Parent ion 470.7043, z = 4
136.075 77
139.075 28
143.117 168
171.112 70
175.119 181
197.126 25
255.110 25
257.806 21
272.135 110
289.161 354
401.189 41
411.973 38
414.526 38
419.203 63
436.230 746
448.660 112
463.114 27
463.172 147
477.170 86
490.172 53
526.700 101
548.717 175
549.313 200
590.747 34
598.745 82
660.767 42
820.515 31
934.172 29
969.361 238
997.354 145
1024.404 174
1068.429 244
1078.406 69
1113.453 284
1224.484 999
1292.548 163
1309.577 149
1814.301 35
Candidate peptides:
* FM(+15.99)NGETDNTAFKDAM(+15.99)R: 60%
Neutral mass: 1878.788 Da
Peaks accounted for:
y1+ 175.119
y7-NH3++ 419.203

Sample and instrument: Origin (species): Flavobacterium johnsoniae. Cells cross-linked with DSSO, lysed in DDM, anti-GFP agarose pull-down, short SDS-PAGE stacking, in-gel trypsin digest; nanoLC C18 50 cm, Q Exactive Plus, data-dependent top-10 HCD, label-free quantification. The protease used was trypsin. Instrument for these spectra: Q Exactive Plus. The peak lists were processed by MaxQuant, which moves fragments of known charge to their 1+ m/z.